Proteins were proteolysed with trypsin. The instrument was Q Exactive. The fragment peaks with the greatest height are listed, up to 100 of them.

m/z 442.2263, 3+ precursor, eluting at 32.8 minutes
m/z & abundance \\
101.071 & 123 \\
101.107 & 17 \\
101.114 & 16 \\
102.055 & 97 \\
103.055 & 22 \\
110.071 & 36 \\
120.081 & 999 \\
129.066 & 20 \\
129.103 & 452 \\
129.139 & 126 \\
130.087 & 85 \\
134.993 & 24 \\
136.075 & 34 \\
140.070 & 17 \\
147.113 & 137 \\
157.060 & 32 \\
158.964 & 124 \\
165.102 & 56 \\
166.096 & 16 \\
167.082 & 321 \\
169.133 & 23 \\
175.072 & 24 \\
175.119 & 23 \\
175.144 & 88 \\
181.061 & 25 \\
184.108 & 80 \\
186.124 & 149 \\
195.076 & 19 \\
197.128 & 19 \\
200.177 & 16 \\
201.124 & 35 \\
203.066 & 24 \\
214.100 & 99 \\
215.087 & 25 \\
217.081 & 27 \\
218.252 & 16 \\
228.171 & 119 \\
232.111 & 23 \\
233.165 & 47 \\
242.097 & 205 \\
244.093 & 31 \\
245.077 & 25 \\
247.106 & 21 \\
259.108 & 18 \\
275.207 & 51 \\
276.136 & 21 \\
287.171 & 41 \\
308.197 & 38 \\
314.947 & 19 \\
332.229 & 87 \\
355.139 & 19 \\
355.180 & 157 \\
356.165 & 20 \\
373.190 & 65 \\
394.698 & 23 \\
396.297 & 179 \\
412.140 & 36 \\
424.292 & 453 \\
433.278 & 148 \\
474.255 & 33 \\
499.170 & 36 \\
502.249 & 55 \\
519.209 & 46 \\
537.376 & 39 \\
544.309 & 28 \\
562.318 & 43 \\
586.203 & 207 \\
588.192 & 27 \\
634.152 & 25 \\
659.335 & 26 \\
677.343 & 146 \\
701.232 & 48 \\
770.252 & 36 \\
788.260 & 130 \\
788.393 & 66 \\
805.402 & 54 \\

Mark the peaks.
120.081	immonium F
129.103	y1-H2O
242.097	b2-H2O
355.180	b3-H2O
186.124	int. GK
433.278	y4
677.343	y6
147.113	y1
101.071	a1
102.055	immonium E
332.229	y3
130.087	y1-NH3
373.190	b3
502.249	b4-H2O
805.402	y7
275.207	y2
562.318	y5
287.171	int. TGK
244.093	int. QD
544.309	y5-H2O
217.081	int. DE-CO
659.335	y6-H2O
245.077	int. DE
232.111	a2
276.136	int. FQ
356.165	b3-NH3
101.107	immonium K

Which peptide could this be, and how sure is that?
QMLFQDETGKK
ID confidence: 99%

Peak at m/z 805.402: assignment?
The ion y7 accounts for m/z 805.402: the last 7 residues (QDETGKK), charge 1+.